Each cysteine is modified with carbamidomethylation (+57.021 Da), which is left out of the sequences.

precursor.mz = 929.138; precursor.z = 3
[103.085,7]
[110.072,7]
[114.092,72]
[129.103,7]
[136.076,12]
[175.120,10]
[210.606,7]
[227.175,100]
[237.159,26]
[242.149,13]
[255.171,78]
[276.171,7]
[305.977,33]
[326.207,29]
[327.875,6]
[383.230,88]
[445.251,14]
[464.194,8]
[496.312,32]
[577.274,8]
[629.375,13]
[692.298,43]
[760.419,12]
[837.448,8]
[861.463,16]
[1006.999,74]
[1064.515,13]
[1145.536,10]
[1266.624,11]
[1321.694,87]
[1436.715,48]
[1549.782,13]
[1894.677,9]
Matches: {"[Acetyl]-VLAGLYNPGDGHIDPYSLTMALAAGAR": "very likely"}
Molecular formula: C124H193N33O38S | Intensity explained: 83% | Bonds covered: 13 of 26 | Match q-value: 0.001 | Protein match: Dimethylglycine dehydrogenase, mitochondrial (DMGDH, Q9UI17) | Order taken from the database: V1-L2, Y6-N7, P8-H12, P15-L18, A21-L22, A23-A26
Fragment ions:
m/z 227.18: a2
m/z 383.23: b4
m/z 1321.69: y13
m/z 255.17: b2
m/z 1007.00: y20²⁺
m/z 114.09: a1
m/z 1436.72: y14
m/z 496.31: b5
m/z 326.21: b3
m/z 237.16: b2-H2O
m/z 861.46: y9
m/z 445.25: y5
m/z 1549.78: y15
m/z 629.38: y7
m/z 242.15: internal LAG
m/z 136.08: immonium Y
m/z 760.42: y8
m/z 175.12: y1
m/z 1145.54: y22²⁺
m/z 577.27: internal PGDGHI
m/z 110.07: immonium H

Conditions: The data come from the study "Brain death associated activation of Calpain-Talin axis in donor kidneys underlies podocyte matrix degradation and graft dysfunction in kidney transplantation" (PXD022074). Sample source (organism): Homo sapiens. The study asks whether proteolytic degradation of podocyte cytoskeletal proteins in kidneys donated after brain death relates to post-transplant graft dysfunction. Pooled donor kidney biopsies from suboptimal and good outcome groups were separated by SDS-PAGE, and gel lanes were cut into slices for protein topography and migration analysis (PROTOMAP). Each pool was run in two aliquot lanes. Protein cleavage by trypsin. Instrument for these spectra: Q Exactive HF.